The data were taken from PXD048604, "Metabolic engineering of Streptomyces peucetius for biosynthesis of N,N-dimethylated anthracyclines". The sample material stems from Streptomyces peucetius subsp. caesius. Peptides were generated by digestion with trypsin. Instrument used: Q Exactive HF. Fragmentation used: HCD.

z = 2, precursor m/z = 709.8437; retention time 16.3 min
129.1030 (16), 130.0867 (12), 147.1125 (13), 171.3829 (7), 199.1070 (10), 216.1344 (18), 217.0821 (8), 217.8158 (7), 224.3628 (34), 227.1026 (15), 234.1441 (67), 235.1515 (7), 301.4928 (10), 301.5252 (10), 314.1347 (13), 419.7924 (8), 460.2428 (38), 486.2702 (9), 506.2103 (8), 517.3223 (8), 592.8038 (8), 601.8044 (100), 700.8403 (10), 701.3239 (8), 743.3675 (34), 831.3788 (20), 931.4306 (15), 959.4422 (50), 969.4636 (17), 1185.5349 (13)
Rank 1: TDVRTEEQPESK
Confidence: 90%
Could also be: nothing close
Chemical formula: C57H95N17O25 | Theoretical neutral mass: 1417.6685 Da | Error: +3.1 ppm | Bond coverage: 5 of 11 | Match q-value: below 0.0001 | Order taken from the database: T1-D2, V3-E7, P9-E10
Peak annotations: 147.1125 is y1, 234.1441 is y2, 460.2428 is y4, 601.8044 is y10++, 217.0821 is b2, 831.3788 is b7, 959.4422 is b8, 1185.5349 is b10, 129.1030 is y1-H2O, 130.0867 is y1-NH3, 216.1344 is y2-H2O, 592.8038 is y10-H2O++, 700.8403 is precursor-H2O++, 701.3239 is precursor-NH3++, 199.1070 is internal-PE-CO, 227.1026 is internal-PE, 314.1347 is internal-PES, 486.2702 is internal-VRTE